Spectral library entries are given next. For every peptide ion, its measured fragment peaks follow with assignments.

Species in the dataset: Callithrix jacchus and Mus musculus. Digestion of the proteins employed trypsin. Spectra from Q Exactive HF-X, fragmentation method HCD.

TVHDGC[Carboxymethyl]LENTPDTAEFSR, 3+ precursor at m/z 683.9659
    147.113; 20
    169.133; 22
    171.077; 14
    173.128; 24 = a2
    175.119; 20 = y1
    201.123; 13 = b2
    212.726; 37
    213.087; 13 = int PD
    215.139; 10
    216.098; 14 = int NT
    217.081; 18 = int DT
    217.137; 24
    253.093; 13 = int HD
    277.049; 10
    304.219; 14
    338.182; 12 = b3
    346.124; 22
    409.218; 15 = y3
    415.145; 14
    461.716; 14 = y8++
    538.260; 16 = y4
    575.308; 11
    609.294; 18 = y5
    615.320; 12
    646.301; 23
    668.322; 11
    671.243; 13 = b6
    710.344; 41 = y6
    713.252; 12
    717.381; 15
    784.333; 19 = b7
    825.374; 29 = y7
    851.398; 14
    852.396; 15
    904.400; 11
    908.419; 38
    913.374; 21 = b8
    922.425; 100 = y8
    1027.407; 16 = b9
    1067.447; 11
Est. probability: 99%

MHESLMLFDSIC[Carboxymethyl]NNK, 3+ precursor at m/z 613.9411
    129.102; 34 = y1-H2O
    147.112; 13 = y1
    173.128; 25
    203.066; 10 = int DS
    217.136; 11
    226.118; 10
    233.165; 19
    235.107; 12 = int FD-CO
    244.128; 9 = y2-NH3
    261.155; 37 = y2
    263.102; 36 = int FD
    267.108; 10 = int HE
    269.106; 38 = b2
    276.065; 15 = int C[Carboxymethyl]N
    298.140; 13
    304.210; 43
    332.123; 10 = int FDS-H2O
    341.150; 10
    350.135; 12 = int FDS
    358.173; 10 = y3-NH3
    375.197; 26 = y3
    376.194; 11
    398.148; 22 = b3
    484.148; 13
    485.177; 16 = b4
    536.213; 94 = y4
    570.271; 11 = a5
    580.254; 41 = b5-H2O
    598.265; 70 = b5
    649.298; 30 = y5
    653.309; 15
    701.308; 15 = a6
    711.319; 13
    729.302; 100 = b6
    736.331; 64 = y6
    737.321; 15
    833.342; 18 = y7-H2O
    842.384; 55 = b7
    851.354; 76 = y7
    998.413; 29 = y8
Est. probability: 99%

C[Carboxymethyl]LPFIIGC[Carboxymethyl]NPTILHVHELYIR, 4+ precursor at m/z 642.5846
    197.165; 27
    199.181; 18 = int II-CO
    212.722; 13
    217.133; 46 = int PF-CO
    219.113; 15
    225.160; 15
    227.175; 10 = int II
    233.165; 13
    245.128; 63 = int PF
    247.111; 100 = a2
    249.159; 9
    272.172; 24
    275.105; 15 = b2
    358.212; 36 = int LPF
    366.179; 10 = int VHE
    451.266; 19 = y3
    522.303; 36
    533.793; 13 = y8++
    538.259; 12
    564.352; 13 = y4
    590.335; 11 = y9++
    635.388; 11
    646.878; 11 = y10++
    651.344; 12
    693.392; 16 = y5
    697.400; 12 = y11++
    702.398; 10
    738.379; 20
    745.928; 34 = y12++
    796.394; 13
    819.470; 14
    830.450; 39 = y6
    866.435; 15
    867.437; 16
    911.967; 13 = y15++
    929.520; 21 = y7
    1030.498; 12
    1059.542; 29
    1066.580; 33 = y8
    1179.665; 19 = y9
Est. probability: 99%